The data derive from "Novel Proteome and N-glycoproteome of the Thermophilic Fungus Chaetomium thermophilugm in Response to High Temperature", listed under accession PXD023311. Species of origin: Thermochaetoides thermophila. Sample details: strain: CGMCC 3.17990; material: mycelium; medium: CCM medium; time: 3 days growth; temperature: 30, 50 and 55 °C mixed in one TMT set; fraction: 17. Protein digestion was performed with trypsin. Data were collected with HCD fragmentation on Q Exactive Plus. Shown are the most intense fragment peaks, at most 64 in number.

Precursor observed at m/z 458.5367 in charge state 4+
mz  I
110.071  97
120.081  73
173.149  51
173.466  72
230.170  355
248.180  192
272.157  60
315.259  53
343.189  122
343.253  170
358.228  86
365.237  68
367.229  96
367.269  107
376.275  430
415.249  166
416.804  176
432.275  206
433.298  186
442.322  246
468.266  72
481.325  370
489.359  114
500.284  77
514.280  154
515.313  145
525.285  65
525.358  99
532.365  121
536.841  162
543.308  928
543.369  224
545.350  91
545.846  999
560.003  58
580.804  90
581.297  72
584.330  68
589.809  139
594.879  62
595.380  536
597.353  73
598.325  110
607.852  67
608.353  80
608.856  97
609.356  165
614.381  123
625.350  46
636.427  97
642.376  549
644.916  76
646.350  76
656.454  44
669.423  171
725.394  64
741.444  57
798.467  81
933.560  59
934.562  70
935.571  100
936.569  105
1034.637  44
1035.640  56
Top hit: [+229.1629]-QGQVVEEVK[+229.1629]K[+229.1629]
Certainty: confident, 99%
Chemical formula: C73[13C]12H146N17[15N]3O23; Calculated monoisotopic mass: 1830.1183 Da; Matched intensity: 53%; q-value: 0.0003; Residues whose order the peaks leave open: none
Labelled peaks:
  230.170 whole tag
  358.228 b1
  367.269 y2^2
  376.275 y1
  415.249 b2
  416.804 y3^2
  481.325 y4^2
  515.313 a3
  536.841 y5-H2O^2
  543.308 b3
  545.846 y5^2
  595.380 y6^2
  614.381 a4
  625.350 b4-NH3
  642.376 b4
  644.916 y7^2
  741.444 b5